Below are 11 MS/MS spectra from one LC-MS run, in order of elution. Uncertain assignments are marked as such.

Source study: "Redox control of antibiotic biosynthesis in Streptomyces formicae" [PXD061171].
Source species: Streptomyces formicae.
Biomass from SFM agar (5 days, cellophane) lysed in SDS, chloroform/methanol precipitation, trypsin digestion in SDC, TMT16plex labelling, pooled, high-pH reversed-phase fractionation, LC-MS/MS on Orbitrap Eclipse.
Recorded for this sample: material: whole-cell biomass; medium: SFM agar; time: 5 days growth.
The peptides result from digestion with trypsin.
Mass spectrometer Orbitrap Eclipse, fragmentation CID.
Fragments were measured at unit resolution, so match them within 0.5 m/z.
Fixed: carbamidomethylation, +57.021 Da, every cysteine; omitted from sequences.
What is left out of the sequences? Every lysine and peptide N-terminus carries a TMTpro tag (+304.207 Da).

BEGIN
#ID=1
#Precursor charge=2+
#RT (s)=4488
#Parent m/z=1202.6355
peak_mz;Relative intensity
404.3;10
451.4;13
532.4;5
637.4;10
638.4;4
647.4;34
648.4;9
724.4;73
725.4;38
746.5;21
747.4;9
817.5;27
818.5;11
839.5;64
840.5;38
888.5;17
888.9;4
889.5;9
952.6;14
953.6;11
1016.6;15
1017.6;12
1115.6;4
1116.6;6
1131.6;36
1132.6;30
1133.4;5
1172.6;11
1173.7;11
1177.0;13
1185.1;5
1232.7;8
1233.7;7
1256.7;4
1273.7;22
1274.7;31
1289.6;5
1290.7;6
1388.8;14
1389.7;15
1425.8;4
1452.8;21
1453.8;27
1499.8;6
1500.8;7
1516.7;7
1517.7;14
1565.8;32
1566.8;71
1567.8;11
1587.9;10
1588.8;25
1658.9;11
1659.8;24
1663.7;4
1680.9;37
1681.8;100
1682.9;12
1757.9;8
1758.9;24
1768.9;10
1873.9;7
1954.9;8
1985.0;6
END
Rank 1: VQDVAAQDTGYIN(deam)SWK (confidence 0.99)
Modified residues: deamidation on N13 | Molecular formula: C95[13C]14H168N22[15N]4O34 | Precursor error: -0.1 ppm | Intensity explained: 61% | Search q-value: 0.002 | Residues whose order the peaks leave open: none
Fragment ions:
| m/z | ion |
|---|---|
| 451.4 | y1 |
| 637.4 | y2 |
| 724.4 | y3 |
| 839.5 | y4 |
| 952.6 | y5 |
| 1115.6 | y6 |
| 1172.6 | y7 |
| 1273.7 | y8 |
| 1388.8 | y9 |
| 1516.7 | y10 |
| 1587.9 | y11 |
| 1658.9 | y12 |
| 1757.9 | y13 |
| 404.3 | b1 |
| 532.4 | b2 |
| 647.4 | b3 |
| 746.5 | b4 |
| 817.5 | b5 |
| 888.5 | b6 |
| 1016.6 | b7 |
| 1131.6 | b8 |
| 1232.7 | b9 |
| 1289.6 | b10 |
| 1452.8 | b11 |
| 1565.8 | b12 |
| 1680.9 | b13 |
| 1256.7 | y8-NH3 |
| 1499.8 | y10-NH3 |
| 1663.7 | b13-NH3 |
| 638.4 | y2 13C |
| 648.4 | b3 13C |
| 725.4 | y3 13C |
| 747.4 | b4 13C |
| 818.5 | b5 13C |
| 840.5 | y4 13C |
| 953.6 | y5 13C |
| 1017.6 | b7 13C |
| 1132.6 | b8 13C |
| 1233.7 | b9 13C |

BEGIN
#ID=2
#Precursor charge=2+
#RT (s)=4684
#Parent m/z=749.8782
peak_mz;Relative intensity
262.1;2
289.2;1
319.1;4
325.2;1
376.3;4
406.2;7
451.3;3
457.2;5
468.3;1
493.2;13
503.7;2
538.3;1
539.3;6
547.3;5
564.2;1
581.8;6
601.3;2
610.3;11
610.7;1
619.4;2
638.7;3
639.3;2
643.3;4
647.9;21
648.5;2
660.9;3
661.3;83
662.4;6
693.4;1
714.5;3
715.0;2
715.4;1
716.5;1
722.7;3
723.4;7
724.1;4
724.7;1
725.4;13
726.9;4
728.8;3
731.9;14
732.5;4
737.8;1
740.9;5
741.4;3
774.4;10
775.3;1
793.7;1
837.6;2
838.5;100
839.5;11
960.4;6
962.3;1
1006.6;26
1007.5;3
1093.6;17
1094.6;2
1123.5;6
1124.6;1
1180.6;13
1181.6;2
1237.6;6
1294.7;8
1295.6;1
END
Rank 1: AYGELPASSGGW (confidence 0.99)
Modified residues: only the fixed ones | Molecular formula: C62[13C]7H100N14[15N]2O21 | Precursor error: -0.4 ppm | Intensity explained: 74% | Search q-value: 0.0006 | Peptide ends: one end was not made by the enzyme | Residues whose order the peaks leave open: G3-E4, P6-A7
Fragment ions:
| m/z | ion |
|---|---|
| 262.1 | y2 |
| 319.1 | y3 |
| 406.2 | y4 |
| 493.2 | y5 |
| 661.3 | y7 |
| 774.4 | y8 |
| 960.4 | y10 |
| 1123.5 | y11 |
| 376.3 | b1 |
| 539.3 | b2 |
| 725.4 | b4 |
| 838.5 | b5 |
| 1006.6 | b7 |
| 1093.6 | b8 |
| 1180.6 | b9 |
| 1237.6 | b10 |
| 1294.7 | b11 |
| 643.3 | y7-H2O |
| 740.9 | parent-H2O^2 |
| 662.4 | y7 13C |
| 775.3 | y8 13C |
| 839.5 | b5 13C |
| 1007.5 | b7 13C |
| 1094.6 | b8 13C |
| 1124.6 | y11 13C |
| 1181.6 | b9 13C |
| 1295.6 | b11 13C |

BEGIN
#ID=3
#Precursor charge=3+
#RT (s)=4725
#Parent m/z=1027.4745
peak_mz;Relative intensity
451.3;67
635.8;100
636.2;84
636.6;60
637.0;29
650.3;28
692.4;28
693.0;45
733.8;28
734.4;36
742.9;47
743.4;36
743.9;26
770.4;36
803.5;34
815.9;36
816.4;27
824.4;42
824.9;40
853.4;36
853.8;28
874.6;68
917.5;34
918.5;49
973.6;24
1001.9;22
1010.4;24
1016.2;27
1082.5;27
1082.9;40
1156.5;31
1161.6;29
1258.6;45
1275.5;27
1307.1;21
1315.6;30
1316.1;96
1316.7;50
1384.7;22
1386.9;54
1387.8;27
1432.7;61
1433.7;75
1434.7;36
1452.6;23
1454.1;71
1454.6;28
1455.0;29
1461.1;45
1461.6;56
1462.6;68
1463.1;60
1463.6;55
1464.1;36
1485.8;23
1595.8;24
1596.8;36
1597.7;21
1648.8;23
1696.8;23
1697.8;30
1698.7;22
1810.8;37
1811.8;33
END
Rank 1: REQYNCDITYGTNN(deam)EFGFDYLR (confidence 0.75); REQYNCDITYGTN(deam)NEFGFDYLR (confidence 0.10); REQYN(deam)CDITYGTNNEFGFDYLR (confidence 0.05)
Fragment ions (first sequence):
| m/z | ion |
|---|---|
| 451.3 | y3 |
| 770.4 | y6 |
| 917.5 | y7 |
| 1161.6 | y9 |
| 1275.5 | y10 |
| 1433.7 | y12 |
| 1596.8 | y13 |
| 1697.8 | y14 |
| 1810.8 | y15 |
| 635.8 | b7^2 |
| 692.4 | b8^2 |
| 742.9 | b9^2 |
| 824.4 | b10^2 |
| 853.4 | b11^2 |
| 1082.9 | b15^2 |
| 1156.5 | b16^2 |
| 1315.6 | b19^2 |
| 1454.1 | b21^2 |
| 1258.6 | b18^2 or y10-NH3 |
| 1434.7 | y12 13C |
| 1597.7 | y13 13C |
| 1698.7 | y14 13C |
| 1811.8 | y15 13C |

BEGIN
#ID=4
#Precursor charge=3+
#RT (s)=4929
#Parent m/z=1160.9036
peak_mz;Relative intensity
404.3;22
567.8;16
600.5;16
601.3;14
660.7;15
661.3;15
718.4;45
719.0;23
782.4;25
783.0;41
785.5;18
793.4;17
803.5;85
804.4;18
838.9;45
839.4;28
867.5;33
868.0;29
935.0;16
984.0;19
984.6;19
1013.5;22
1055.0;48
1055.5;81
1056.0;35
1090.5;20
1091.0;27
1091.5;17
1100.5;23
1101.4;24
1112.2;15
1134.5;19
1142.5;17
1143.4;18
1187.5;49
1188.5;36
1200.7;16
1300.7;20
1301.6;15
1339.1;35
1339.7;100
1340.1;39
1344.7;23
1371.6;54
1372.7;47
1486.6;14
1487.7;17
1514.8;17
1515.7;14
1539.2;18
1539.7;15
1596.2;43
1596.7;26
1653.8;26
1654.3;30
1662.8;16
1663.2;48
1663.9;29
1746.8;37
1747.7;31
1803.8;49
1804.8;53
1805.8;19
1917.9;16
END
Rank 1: VLGTQPPHADDQLGPYDALSSGYSSLTDDR selected as M+1 (confidence 0.95)
Modified residues: only the fixed ones | Molecular formula: C144[13C]7H232N38[15N]2O54 | Intensity explained: 55% | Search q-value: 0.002 | Residues whose order the peaks leave open: L2-Q5, P6-H8, A9-D10, P15-Y16, G22-Y23, S24-L26, T27-D28
Fragment ions:
| m/z | ion |
|---|---|
| 793.4 | y7 |
| 1013.5 | y9 |
| 1100.5 | y10 |
| 1187.5 | y11 |
| 1300.7 | y12 |
| 1371.6 | y13 |
| 1486.6 | y14 |
| 1746.8 | y16 |
| 1803.8 | y17 |
| 1339.1 | y25^2 |
| 1539.2 | y29^2 |
| 404.3 | b1 |
| 803.5 | b5 |
| 567.8 | b8^2 |
| 660.7 | b10^2 |
| 718.4 | b11^2 |
| 782.4 | b12^2 |
| 838.9 | b13^2 |
| 867.5 | b14^2 |
| 1055.5 | b17^2 |
| 1091.0 | b18^2 |
| 1487.7 | b26^2 |
| 1596.2 | b28^2 |
| 1653.8 | b29^2 |
| 785.5 | b5-H2O |
| 804.4 | b5 13C |
| 1188.5 | y11 13C |
| 1301.6 | y12 13C |
| 1372.7 | y13 13C |
| 1747.7 | y16 13C |
| 1804.8 | y17 13C |

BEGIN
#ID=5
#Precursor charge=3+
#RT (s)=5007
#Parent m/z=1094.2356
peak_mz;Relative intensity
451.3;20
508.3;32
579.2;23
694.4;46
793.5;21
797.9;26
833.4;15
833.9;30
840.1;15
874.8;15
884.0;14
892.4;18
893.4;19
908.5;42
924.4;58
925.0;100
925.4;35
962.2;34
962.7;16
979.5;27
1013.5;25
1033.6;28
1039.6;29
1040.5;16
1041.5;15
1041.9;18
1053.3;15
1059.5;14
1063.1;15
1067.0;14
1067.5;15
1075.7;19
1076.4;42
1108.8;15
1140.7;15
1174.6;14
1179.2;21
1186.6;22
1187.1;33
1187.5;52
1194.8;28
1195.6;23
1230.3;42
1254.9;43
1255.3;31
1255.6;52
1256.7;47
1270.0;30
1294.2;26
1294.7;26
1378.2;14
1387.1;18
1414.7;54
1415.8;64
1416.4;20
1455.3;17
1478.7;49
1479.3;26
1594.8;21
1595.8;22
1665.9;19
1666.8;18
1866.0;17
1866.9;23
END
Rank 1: TVSSNVFTDPEIATVGYSQADVDAGK selected as M+1 (confidence 0.80); TVSSNVFTDPEIATVGYSQ(deam)ADVDAGK (confidence 0.15)
Fragment ions (first sequence):
| m/z | ion |
|---|---|
| 451.3 | y1 |
| 508.3 | y2 |
| 579.2 | y3 |
| 694.4 | y4 |
| 793.5 | y5 |
| 908.5 | y6 |
| 979.5 | y7 |
| 1414.7 | y11 |
| 1013.5 | y17^2 |
| 1194.8 | y20^2 |
| 892.4 | b6 |
| 1039.6 | b7 |
| 1140.7 | b8 |
| 1255.6 | b9 |
| 1594.8 | b12 |
| 797.9 | b12^2 |
| 1665.9 | b13 |
| 833.9 | b13^2 |
| 884.0 | b14^2 |
| 1866.0 | b15 |
| 962.2 | b16^2 |
| 1187.1 | b20^2 |
| 1387.1 | b24^2 |
| 924.4 | b15-H2O^2 |
| 1040.5 | b7 13C |
| 1256.7 | b9 13C |
| 1595.8 | b12 13C |
| 1666.8 | b13 13C |
| 1866.9 | b15 13C |

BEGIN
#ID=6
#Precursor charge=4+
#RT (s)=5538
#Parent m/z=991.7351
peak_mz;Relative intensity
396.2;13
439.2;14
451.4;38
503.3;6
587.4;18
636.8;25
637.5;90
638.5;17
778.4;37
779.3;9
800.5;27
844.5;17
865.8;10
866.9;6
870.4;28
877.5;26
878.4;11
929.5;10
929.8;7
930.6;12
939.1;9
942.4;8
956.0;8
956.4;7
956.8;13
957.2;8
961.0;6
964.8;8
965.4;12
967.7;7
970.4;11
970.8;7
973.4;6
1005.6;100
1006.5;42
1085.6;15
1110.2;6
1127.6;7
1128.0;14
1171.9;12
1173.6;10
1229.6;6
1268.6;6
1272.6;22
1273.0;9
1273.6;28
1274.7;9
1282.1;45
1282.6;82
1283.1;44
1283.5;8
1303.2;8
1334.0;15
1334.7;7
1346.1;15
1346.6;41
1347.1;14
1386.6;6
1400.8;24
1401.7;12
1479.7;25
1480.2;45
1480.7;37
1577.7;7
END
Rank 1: ADGTEVQPAVQPEEFTTQGDAESWVGEYWK selected as M+1 (confidence 0.90)
Modified residues: only the fixed ones | Molecular formula: C165[13C]14H262N38[15N]4O59 | Intensity explained: 56% | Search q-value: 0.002 | Residues whose order the peaks leave open: A1-E5, P8-A9, P12-T17, Q18-E22, S23-W24, V25-G26
Fragment ions:
| m/z | ion |
|---|---|
| 451.4 | y1 |
| 637.5 | y2 |
| 800.5 | y3 |
| 929.5 | y4 |
| 1085.6 | y6 |
| 929.8 | y13^2 |
| 1282.6 | y19^2 |
| 1346.1 | y20^2 |
| 778.4 | b5 |
| 877.5 | b6 |
| 439.2 | b6^2 |
| 1005.6 | b7 |
| 503.3 | b7^2 |
| 1173.6 | b9 |
| 587.4 | b9^2 |
| 1272.6 | b10 |
| 1400.8 | b11 |
| 1303.2 | b22^2 |
| 1386.6 | y21-H2O^2 |
| 1229.6 | b21-H2O^2 |
| 636.8 | b10^2 or y7^2 |
| 1479.7 | y23^2 or b12-H2O |
| 638.5 | y2 13C |
| 779.3 | b5 13C |
| 878.4 | b6 13C |
| 1006.5 | b7 13C |
| 1401.7 | b11 13C |

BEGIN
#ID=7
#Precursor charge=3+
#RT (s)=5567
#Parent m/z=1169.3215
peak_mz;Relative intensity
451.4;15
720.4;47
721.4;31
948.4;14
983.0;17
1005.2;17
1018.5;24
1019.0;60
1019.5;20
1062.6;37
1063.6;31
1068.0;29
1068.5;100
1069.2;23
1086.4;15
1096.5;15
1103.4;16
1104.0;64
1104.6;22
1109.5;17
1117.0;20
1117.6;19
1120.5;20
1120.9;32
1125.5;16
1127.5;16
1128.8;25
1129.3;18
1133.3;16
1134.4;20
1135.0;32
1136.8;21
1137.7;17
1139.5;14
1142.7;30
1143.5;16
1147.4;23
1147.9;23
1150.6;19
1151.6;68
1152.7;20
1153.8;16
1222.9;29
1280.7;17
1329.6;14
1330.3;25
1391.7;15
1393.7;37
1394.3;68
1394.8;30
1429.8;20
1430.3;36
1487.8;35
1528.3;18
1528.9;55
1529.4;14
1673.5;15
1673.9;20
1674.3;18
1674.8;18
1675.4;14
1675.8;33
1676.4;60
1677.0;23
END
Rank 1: LDDTVVDSGPTLIGQ(deam)IWTHKPGDK (confidence 0.50); none of these (confidence 0.50)
Fragment ions:
| m/z | ion |
|---|---|
| 451.4 | y1 |
| 720.4 | y4 |
| 1150.6 | y15^2 |
| 1222.9 | y17^2 |
| 1280.7 | y18^2 |
| 1329.6 | y19^2 |
| 1430.3 | y21^2 |
| 1487.8 | y22^2 |
| 1062.6 | b7 |
| 1109.5 | b18^2 |
| 1394.3 | b20^2 |
| 1528.3 | b23^2 |
| 1063.6 | b7 13C |

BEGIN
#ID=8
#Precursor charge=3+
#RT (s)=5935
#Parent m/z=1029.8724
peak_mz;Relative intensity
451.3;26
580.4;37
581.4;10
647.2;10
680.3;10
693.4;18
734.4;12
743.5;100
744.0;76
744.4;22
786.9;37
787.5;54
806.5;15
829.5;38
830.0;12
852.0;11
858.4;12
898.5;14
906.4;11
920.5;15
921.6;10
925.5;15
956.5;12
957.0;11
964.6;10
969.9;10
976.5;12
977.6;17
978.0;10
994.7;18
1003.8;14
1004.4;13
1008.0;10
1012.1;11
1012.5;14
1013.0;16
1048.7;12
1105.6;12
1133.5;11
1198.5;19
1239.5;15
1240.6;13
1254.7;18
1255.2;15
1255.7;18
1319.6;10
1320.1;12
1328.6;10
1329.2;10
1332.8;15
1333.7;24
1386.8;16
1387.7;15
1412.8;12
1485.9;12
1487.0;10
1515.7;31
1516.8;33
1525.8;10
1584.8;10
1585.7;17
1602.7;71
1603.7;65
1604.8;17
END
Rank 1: VSGLSDGGDFFESPPEGGLELLEK (confidence 0.99)
Modified residues: only the fixed ones | Molecular formula: C126[13C]14H217N27[15N]4O46 | Precursor error: +0.3 ppm | Intensity explained: 50% | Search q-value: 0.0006 | Peptide ends: one end was not made by the enzyme | Residues whose order the peaks leave open: V1-G7, D9-F10, P14-G17, L19-E20
Fragment ions:
| m/z | ion |
|---|---|
| 451.3 | y1 |
| 580.4 | y2 |
| 693.4 | y3 |
| 806.5 | y4 |
| 1048.7 | y6 |
| 1105.6 | y7 |
| 1485.9 | y11 |
| 743.5 | y11^2 |
| 786.9 | y12^2 |
| 920.5 | b7 |
| 977.6 | b8 |
| 1239.5 | b10 |
| 1386.8 | b11 |
| 1515.7 | b12 |
| 1602.7 | b13 |
| 1254.7 | b22^2 |
| 1319.6 | b23^2 |
| 1333.7 | y23-H2O^2 |
| 581.4 | y2 13C |
| 921.6 | b7 13C |
| 1240.6 | b10 13C |
| 1387.7 | b11 13C |
| 1487.0 | y11 13C |
| 1516.8 | b12 13C |
| 1603.7 | b13 13C |

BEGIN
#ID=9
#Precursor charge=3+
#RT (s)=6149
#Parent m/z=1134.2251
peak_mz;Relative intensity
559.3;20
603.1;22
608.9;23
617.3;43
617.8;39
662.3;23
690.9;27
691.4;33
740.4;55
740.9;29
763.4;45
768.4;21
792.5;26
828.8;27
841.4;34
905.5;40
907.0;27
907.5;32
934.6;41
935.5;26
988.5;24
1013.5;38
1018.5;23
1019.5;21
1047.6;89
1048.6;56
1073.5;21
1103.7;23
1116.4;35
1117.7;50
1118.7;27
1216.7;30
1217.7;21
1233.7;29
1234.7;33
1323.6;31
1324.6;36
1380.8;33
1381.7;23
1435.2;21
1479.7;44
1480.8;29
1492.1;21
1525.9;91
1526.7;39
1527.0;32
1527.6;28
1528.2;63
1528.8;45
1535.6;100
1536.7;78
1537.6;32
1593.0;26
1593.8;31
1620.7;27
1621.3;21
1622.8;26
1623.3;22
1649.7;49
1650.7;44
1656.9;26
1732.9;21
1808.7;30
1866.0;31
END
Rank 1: LVNSSELWFVLSANPDGYDFTHAADGNR selected as M+1 (confidence 0.50); LVN(deam)SSELWFVLSANPDGYDFTHAADGNR (confidence 0.25); LVNSSELWFVLSAN(deam)PDGYDFTHAADGNR (confidence 0.20)
Fragment ions (first sequence):
| m/z | ion |
|---|---|
| 740.4 | y7 |
| 841.4 | y8 |
| 988.5 | y9 |
| 1103.7 | y10 |
| 1323.6 | y12 |
| 662.3 | y12^2 |
| 1535.6 | y14 |
| 768.4 | y14^2 |
| 1649.7 | y15 |
| 1492.1 | y27^2 |
| 934.6 | b6 |
| 1047.6 | b7 |
| 1380.8 | b9 |
| 690.9 | b9^2 |
| 1479.7 | b10 |
| 1593.0 | b11 |
| 1435.2 | b23^2 |
| 1528.2 | b25^2 |
| 1216.7 | b8-NH3 |
| 1732.9 | b13-H2O |
| 1233.7 | b8 or y22^2 |
| 935.5 | b6 13C |
| 1048.6 | b7 13C |
| 1217.7 | b8-NH3 13C |
| 1381.7 | b9 13C |
| 1480.8 | b10 13C |
| 1536.7 | y14 13C |
| 1593.8 | b11 13C |
| 1650.7 | y15 13C |

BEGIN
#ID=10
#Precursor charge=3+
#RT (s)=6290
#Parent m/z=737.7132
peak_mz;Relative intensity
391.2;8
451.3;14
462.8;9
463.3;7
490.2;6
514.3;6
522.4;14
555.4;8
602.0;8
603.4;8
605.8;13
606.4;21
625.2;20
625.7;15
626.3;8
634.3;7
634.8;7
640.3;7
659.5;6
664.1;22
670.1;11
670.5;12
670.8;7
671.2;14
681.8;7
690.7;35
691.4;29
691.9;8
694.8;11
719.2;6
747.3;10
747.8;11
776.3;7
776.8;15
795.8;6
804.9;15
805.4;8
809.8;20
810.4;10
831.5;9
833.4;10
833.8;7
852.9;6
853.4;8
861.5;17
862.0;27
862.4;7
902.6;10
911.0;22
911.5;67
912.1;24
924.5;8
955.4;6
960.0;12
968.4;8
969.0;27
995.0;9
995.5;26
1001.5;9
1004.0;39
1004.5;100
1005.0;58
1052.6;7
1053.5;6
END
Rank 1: GEQAYAQGTGLIDIVDAW (confidence 0.90)
Modified residues: only the fixed ones | Molecular formula: C93[13C]7H152N22[15N]2O32 | Precursor error: -0.1 ppm | Intensity explained: 35% | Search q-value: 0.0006 | Peptide ends: one end was not made by the enzyme | Residues whose order the peaks leave open: G1-Y5, G8-T9, D16-A17
Fragment ions:
| m/z | ion |
|---|---|
| 391.2 | y3 |
| 490.2 | y4 |
| 603.4 | y5 |
| 831.5 | y7 |
| 1001.5 | y9 |
| 853.4 | b5 |
| 924.5 | b6 |
| 1052.6 | b7 |
| 605.8 | b9^2 |
| 634.3 | b10^2 |
| 690.7 | b11^2 |
| 747.8 | b12^2 |
| 804.9 | b13^2 |
| 861.5 | b14^2 |
| 911.5 | b15^2 |
| 1004.5 | b17^2 |
| 995.0 | b17-H2O^2 |
| 463.3 | a2 |

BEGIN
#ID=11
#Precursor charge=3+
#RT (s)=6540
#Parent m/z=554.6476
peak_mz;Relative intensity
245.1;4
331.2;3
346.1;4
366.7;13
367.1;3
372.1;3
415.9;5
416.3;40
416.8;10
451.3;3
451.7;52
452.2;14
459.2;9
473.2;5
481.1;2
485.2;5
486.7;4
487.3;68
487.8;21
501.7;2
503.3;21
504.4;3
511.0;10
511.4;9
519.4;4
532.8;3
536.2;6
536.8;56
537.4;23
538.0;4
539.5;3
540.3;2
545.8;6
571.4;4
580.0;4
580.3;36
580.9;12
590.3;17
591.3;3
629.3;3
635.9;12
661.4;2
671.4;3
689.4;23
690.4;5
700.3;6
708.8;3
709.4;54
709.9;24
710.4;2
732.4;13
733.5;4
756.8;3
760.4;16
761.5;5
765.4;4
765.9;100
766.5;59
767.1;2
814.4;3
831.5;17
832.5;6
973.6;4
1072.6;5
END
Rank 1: GIDAAVAAVSEELL (confidence 0.90)
Modified residues: only the fixed ones | Molecular formula: C67[13C]7H125N15[15N]2O25 | Precursor error: +0.1 ppm | Intensity explained: 65% | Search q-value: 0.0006 | Peptide ends: one end was not made by the enzyme | Residues whose order the peaks leave open: G1-A4, V6-A7
Fragment ions:
| m/z | ion |
|---|---|
| 245.1 | y2 |
| 503.3 | y4 |
| 689.4 | y6 |
| 760.4 | y7 |
| 661.4 | b4 |
| 732.4 | b5 |
| 366.7 | b5^2 |
| 451.7 | b7^2 |
| 973.6 | b8 |
| 487.3 | b8^2 |
| 536.8 | b9^2 |
| 580.3 | b10^2 |
| 709.4 | b12^2 |
| 765.9 | b13^2 |
| 671.4 | y6-H2O |
| 571.4 | b10-H2O^2 |
| 635.9 | b11-H2O^2 |
| 416.3 | b6^2 or y8^2 |
| 590.3 | y5 or b3 |
| 831.5 | y8 or b6 |
| 504.4 | y4 13C |
| 690.4 | y6 13C |
| 733.5 | b5 13C |
| 761.5 | y7 13C |